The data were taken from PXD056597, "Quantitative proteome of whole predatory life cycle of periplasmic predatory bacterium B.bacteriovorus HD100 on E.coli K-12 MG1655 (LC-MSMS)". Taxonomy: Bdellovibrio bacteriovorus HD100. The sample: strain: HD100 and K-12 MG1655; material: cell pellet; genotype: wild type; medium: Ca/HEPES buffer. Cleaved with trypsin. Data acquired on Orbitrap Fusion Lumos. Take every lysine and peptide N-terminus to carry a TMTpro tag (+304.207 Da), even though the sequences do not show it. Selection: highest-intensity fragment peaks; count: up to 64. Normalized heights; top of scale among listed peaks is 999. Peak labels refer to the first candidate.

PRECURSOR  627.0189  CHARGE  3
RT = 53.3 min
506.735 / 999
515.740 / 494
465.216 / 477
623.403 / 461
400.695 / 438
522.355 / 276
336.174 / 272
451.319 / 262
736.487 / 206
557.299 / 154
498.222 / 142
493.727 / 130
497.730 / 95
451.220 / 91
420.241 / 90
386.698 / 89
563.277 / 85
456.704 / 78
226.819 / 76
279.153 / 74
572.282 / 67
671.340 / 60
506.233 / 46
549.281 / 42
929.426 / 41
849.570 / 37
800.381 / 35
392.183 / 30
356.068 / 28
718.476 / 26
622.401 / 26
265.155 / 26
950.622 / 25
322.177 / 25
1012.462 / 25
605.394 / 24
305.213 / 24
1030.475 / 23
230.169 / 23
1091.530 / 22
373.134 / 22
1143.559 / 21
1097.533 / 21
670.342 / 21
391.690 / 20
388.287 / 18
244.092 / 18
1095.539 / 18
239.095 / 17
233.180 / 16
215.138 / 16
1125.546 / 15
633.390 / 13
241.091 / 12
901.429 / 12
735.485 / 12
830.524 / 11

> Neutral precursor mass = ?
1878.035 Da, which is the difference m/z − 1.00728 multiplied by 3.

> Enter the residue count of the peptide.
Length: 11 residues.

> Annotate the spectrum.
451.319 [y1]; 522.355 [y2]; 623.403 [y3]; 736.487 [y4]; 849.570 [y5]; 950.622 [y6]; 420.241 [b1]; 557.299 [b2]; 279.153 [b2++]; 671.340 [b3]; 336.174 [b3++]; 800.381 [b4]; 400.695 [b4++]; 929.426 [b5]; 465.216 [b5++]; 1030.475 [b6]; 515.740 [b6++]; 1143.559 [b7]; 572.282 [b7++]; 605.394 [y3-H2O]; 718.476 [y4-H2O]; 391.690 [b4-H2O++]; 392.183 [b4-NH3++]; 456.704 [b5-NH3++]; 1012.462 [b6-H2O]; 506.735 [b6-H2O++]; 1125.546 [b7-H2O]; 563.277 [b7-H2O++]; 670.342 [b9-H2O++]; 901.429 [a5]; 215.138 [int(TL)]; 244.092 [int(NE)]; 373.134 [int(NEE)]; 305.213 [whole tag]

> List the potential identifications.
- DHNEETLLTAK [99%]

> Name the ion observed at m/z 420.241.
That's b1 at m/z 420.241, in other words the first residue (D), charge 1+.

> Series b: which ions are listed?
b1, b2, b3, b4, b5, b6 and b7.

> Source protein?
GDP-mannose pyrophosphatase (nudF, Q6MIH8), residues 80 to 90.

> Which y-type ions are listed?
y1, y2, y3, y4, y5 and y6.